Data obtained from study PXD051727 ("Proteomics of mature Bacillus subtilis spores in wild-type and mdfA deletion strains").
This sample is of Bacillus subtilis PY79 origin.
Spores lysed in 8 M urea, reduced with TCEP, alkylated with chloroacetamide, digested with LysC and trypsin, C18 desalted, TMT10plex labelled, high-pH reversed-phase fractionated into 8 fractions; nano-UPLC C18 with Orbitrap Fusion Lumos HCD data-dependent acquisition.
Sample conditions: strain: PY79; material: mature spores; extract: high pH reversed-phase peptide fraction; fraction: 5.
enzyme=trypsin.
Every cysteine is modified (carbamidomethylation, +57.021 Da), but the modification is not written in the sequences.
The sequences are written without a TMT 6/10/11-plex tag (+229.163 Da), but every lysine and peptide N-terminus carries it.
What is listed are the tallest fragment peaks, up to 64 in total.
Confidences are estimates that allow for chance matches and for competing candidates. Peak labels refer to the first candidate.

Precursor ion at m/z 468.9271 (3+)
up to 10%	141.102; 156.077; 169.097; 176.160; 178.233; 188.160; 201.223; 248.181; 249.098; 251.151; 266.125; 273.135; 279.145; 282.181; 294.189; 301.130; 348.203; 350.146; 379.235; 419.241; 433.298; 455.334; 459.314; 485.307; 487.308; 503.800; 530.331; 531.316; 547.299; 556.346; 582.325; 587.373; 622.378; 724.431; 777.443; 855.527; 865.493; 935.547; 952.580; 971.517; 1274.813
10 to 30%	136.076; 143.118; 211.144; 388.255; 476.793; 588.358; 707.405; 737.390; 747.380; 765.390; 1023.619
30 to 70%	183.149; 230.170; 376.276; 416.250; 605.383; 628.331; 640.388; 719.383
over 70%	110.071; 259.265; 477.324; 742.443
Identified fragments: 376.276 [y1+ +K] | 477.324 [y2+ +T] | 640.388 [y3+ +Y] | 777.443 [y4+ +H] | 416.250 [b1+ +W] | 628.331 [b3+ +PN(+0.98)] | 765.390 [b4+ +H] | 459.314 [y2-H2O+] | 622.378 [y3-H2O+] | 971.517 [y6-H2O+] | 747.380 [b4-H2O+] | 388.255 [a1+] | 485.307 [a2+] | 737.390 [a4+] | 273.135 [int. HY-CO] | 301.130 [int. HY] | 350.146 [int. PN(+0.98)H] | 110.071 [imm. H] | 136.076 [imm. Y] | 230.170 [cleaved tag]
Peptide candidates:
#1 WPN(+0.98)HYTK - 0.98
Chemical formula: C61[13C]8H99N13[15N]2O16 | Calculated mass: 1403.7603 Da | Cleavages seen: 5 of 6 | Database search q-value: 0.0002 | Order taken from the database: P2-N3